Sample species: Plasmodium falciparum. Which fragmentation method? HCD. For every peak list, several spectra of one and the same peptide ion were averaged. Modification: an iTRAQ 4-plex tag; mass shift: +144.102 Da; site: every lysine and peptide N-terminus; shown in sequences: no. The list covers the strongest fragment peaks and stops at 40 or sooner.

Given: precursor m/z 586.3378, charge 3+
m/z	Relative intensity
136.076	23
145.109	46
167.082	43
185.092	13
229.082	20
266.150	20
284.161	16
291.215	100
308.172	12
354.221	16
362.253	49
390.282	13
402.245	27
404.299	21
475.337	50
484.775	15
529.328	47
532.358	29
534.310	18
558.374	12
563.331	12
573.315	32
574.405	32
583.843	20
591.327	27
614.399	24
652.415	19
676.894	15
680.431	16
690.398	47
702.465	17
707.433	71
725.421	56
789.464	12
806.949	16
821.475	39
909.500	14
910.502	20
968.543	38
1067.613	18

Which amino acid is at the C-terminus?
It is arginine (R).

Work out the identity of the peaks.
y4 (707.433); y4++ (354.221); y5 (821.475); y6 (968.543); y6++ (484.775); y7 (1067.613); y7++ (534.310); y8++ (583.843); y10++ (676.894); y11++ (725.421); b1 (308.172); b4 (591.327); b5 (690.398); b6 (789.464); b4-H2O (573.315); a4 (563.331); int PS-H2O (167.082); int PS (185.092); int PSV-H2O (266.150); int PSV (284.161); immonium Y (136.076); tag ion (145.109)

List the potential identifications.
YPSVVVFNPYKR
Estimated confidence: 99%

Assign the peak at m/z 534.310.
m/z 534.310 is assigned as y7++, that is, the last 7 residues (VFNPYKR), charge 2+.

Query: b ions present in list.
b1, b4, b5 and b6.

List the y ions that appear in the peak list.
y4, y5, y6, y7, y8, y10 and y11.